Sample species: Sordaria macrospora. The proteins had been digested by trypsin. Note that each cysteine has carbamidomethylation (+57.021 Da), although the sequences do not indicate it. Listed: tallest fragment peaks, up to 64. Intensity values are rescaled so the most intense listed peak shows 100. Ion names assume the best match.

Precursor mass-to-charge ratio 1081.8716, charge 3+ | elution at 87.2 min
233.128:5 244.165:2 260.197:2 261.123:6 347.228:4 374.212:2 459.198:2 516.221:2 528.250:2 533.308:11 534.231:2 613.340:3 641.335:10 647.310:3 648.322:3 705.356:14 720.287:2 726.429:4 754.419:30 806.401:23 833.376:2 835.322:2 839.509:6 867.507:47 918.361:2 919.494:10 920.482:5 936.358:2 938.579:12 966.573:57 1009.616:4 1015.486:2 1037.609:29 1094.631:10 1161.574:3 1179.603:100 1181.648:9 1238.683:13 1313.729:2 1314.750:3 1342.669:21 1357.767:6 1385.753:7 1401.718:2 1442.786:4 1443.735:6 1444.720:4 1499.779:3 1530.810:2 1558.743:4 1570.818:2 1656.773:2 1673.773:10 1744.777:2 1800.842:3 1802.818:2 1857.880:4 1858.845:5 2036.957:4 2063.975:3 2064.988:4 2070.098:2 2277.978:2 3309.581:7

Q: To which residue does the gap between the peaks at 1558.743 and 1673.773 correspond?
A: Observed 115.030, residue mass 115.027, matched to aspartate (D).

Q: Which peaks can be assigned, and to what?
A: y2 (260.197), y3 (347.228), y4 (533.308), y6 (705.356), y7 (806.401), y8 (919.494), y10 (1179.603), y11 (1342.669), y13 (1558.743), y14 (1673.773), y17 (1858.845), b4 (528.250), b5 (641.335), b6 (754.419), b7 (867.507), b8 (966.573), b9 (1037.609), b10 (1094.631), b11 (1181.648), b12 (1238.683), b13 (1385.753), b14 (1442.786), b15 (1499.779), b16 (1570.818), b20 (2064.988), a5 (613.340), a6 (726.429), a7 (839.509), a8 (938.579), a9 (1009.616), internal-YP-CO (233.128), internal-YP (261.123)

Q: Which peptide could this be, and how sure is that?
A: RQENIILVAGSGFGGADDTYPYLTGDWSIK 0.99